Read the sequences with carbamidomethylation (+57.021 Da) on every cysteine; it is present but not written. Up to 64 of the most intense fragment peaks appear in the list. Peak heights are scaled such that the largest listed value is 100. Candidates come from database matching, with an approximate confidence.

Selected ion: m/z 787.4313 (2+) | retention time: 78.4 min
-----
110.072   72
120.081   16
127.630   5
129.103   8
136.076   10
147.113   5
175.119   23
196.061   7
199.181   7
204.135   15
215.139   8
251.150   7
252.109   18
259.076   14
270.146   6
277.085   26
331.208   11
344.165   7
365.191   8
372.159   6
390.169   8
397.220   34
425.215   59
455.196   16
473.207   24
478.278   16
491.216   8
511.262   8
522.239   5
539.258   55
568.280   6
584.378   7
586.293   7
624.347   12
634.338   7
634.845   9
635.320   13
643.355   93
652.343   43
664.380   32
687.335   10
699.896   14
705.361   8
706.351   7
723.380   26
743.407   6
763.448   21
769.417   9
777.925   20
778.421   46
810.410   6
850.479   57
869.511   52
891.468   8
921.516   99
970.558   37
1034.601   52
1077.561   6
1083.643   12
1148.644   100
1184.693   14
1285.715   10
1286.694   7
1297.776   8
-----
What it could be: {"EM[Oxidation]ITLTPTSPIAVGK": 0.99}
Modified residues: oxidation on M2 | Chemical formula: C69H120N16O23S | Theoretical neutral mass: 1572.8433 Da | Explained intensity: 22% | Bonds covered: 8 of 14 | Taxon: Pristionchus pacificus | Measured neutral mass: 1572.848 Da | Residues whose order the peaks leave open: E1-M2, P7-S9, P10-V13
Matched peaks: 129.103 = y1-H2O; 147.113 = y1; 204.135 = y2; 259.076 = b2-H2O; 277.085 = b2; 372.159 = b3-H2O; 390.169 = b3; 473.207 = b4-H2O; 491.216 = b4; 584.378 = y6; 586.293 = b5-H2O; 687.335 = b6-H2O; 778.421 = prec-H2O²⁺; 869.511 = y9; 970.558 = y10; 1083.643 = y11; 1184.693 = y12; 1297.776 = y13
Probably co-isolated: SSLHNLASVSVFGVR (2+), giving 175.119 = y1; 331.208 = y3; 425.215 = b4; 478.278 = y4; 539.258 = b5; 652.343 = b6; 664.380 = y6; 723.380 = b7; 763.448 = y7; 810.410 = b8; 850.479 = y8; 921.516 = y9; 1034.601 = y10; 1148.644 = y11

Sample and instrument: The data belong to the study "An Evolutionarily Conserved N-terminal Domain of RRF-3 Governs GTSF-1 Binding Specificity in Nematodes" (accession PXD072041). The study covers Caenorhabditis briggsae and Pristionchus pacificus. The study tests whether the nematode GTSF-1 binds the RNA-dependent RNA polymerase RRF-3, rather than PIWI, across nematode species, and maps the binding domain. Immunoprecipitation with mass spectrometry of GTSF-1 from gravid adult lysates of C. briggsae and P. pacificus was compared with rabbit IgG control pull-downs or gtsf-1 deletion animals, with 4 biological replicates. Proteolysis: trypsin. Spectra were acquired by HCD fragmentation; the instrument was Q Exactive Plus.